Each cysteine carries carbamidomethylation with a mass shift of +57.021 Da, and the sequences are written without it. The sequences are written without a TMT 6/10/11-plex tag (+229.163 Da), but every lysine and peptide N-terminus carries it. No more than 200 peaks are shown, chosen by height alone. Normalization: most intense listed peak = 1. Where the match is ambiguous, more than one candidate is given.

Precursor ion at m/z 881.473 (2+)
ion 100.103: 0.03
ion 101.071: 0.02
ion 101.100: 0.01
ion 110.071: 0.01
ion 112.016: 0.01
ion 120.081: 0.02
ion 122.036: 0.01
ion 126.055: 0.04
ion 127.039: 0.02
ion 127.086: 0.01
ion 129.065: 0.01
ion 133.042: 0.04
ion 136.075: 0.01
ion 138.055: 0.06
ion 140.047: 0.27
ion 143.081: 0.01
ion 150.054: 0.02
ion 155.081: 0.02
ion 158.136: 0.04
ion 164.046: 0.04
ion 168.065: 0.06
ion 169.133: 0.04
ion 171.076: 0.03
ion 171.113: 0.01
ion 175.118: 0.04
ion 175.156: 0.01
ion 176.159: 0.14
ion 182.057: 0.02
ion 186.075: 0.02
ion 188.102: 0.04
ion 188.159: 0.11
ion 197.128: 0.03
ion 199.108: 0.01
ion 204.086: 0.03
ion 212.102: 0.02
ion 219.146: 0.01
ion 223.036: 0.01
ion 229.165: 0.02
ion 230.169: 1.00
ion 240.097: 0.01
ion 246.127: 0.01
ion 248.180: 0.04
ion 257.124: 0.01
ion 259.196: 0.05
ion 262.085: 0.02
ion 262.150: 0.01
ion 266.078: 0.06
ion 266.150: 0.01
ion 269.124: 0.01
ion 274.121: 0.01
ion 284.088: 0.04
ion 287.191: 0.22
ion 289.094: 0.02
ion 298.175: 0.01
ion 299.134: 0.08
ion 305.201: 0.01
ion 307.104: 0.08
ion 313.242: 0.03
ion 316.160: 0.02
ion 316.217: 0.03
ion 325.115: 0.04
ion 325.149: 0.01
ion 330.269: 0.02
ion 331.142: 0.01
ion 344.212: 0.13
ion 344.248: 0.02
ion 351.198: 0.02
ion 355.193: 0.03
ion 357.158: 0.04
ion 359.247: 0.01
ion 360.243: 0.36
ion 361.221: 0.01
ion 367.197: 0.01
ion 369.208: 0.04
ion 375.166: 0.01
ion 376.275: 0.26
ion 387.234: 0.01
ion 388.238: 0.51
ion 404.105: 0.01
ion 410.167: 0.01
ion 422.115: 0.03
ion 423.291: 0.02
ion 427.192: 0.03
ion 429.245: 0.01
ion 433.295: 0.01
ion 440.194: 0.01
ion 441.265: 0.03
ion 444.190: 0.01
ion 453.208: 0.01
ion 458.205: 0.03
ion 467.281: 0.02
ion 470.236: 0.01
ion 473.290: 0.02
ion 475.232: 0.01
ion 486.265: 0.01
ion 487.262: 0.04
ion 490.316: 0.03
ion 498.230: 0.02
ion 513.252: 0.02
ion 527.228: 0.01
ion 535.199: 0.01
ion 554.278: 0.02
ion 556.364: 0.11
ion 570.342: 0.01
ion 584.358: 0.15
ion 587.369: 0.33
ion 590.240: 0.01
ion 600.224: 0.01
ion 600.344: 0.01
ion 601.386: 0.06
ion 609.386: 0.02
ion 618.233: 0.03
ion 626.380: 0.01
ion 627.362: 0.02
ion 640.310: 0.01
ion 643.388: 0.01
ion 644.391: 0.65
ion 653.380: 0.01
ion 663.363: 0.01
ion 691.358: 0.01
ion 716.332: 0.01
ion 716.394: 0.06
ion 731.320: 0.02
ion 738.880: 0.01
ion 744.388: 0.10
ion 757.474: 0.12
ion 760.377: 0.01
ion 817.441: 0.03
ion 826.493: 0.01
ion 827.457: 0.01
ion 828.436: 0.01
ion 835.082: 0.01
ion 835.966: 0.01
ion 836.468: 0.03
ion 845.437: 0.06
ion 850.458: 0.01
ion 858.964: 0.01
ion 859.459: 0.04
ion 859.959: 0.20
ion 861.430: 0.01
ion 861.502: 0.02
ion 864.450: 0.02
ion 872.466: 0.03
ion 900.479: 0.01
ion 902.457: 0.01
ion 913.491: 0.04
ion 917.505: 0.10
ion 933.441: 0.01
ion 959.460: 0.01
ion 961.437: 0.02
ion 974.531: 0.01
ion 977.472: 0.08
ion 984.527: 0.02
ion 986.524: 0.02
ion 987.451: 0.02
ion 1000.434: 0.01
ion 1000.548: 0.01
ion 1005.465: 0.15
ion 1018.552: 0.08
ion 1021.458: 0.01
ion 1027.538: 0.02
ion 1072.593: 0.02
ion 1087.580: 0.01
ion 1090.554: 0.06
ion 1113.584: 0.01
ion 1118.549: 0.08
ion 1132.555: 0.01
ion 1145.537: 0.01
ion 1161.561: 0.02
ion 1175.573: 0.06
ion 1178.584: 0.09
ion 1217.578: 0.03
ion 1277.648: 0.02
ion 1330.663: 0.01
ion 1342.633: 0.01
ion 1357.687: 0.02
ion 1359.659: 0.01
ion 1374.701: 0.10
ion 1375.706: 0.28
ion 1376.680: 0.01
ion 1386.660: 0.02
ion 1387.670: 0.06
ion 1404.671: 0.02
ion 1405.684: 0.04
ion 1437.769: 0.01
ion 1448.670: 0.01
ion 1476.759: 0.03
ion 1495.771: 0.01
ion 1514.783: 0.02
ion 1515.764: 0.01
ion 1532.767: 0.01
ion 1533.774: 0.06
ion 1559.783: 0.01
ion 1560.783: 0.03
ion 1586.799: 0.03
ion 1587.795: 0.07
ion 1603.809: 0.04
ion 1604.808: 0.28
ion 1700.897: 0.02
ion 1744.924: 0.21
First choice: GTPVCTCIGPNK
Confidence: 99%
Modified residues: only the fixed ones
Elemental formula: C69[13C]8H130N18[15N]2O22S2
Calculated mass: 1760.9319 Da
Bonds covered: 11 of 11
Protein: Calponin-homology (CH) domain-containing protein (NEMVEDRAFT_v1g239614, A7RNL3)
Position in protein: 1898-1909
Organism: Nematostella vectensis
Precursor neutral mass: 1760.931 Da
Order not fixed by the main ion series: none
Labelled peaks:
376.275 → y1
490.316 → y2
587.369 → y3
644.391 → y4
757.474 → y5
917.505 → y6
1018.552 → y7
1178.584 → y8
1277.648 → y9
1374.701 → y10
287.191 → b1
388.238 → b2
584.358 → b4
744.388 → b5
845.437 → b6
1005.465 → b7
1118.549 → b8
1175.573 → b9
1386.660 → b11
359.247 → y1-NH3
473.290 → y2-NH3
570.342 → y3-NH3
626.380 → y4-H2O
627.362 → y4-NH3
900.479 → y6-NH3
1000.548 → y7-H2O
1161.561 → y8-NH3
1357.687 → y10-NH3
467.281 → b3-H2O
987.451 → b7-H2O
259.196 → a1
360.243 → a2
556.364 → a4
716.394 → a5
817.441 → a6
977.472 → a7
1090.554 → a8
872.466 → parent-H2O++
127.086 → internal-GP-CO
155.081 → internal-GP
169.133 → internal-PV-CO
171.113 → internal-IG
197.128 → internal-PV
199.108 → internal-TP
212.102 → internal-PN
246.127 → internal-CI-CO
262.085 → internal-CT
269.124 → internal-GPN
274.121 → internal-CI
298.175 → internal-TPV
331.142 → internal-CIG
357.158 → internal-PVC
375.166 → internal-TCI
404.105 → internal-CTC-H2O
422.115 → internal-CTC
458.205 → internal-TPVC
535.199 → internal-CTCI
618.233 → internal-PVCTC
731.320 → internal-PVCTCI
133.042 → imm C(cam)
230.169 → tag ion

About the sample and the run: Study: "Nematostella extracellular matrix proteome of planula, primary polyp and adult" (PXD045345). The biological source of the sample is Nematostella vectensis. The study defines the extracellular matrix proteome (matrisome) of the sea anemone Nematostella vectensis and how it changes across life stages. Decellularized mesoglea from planula larvae (3 dpf), primary polyps (10 dpf) and adults was analysed in biological triplicates by TMT9plex quantitative proteomics with high pH fractionation. Recorded for this sample: material: decellularized mesoglea (extracellular matrix). Digestion protease: trypsin. MS used: Q Exactive.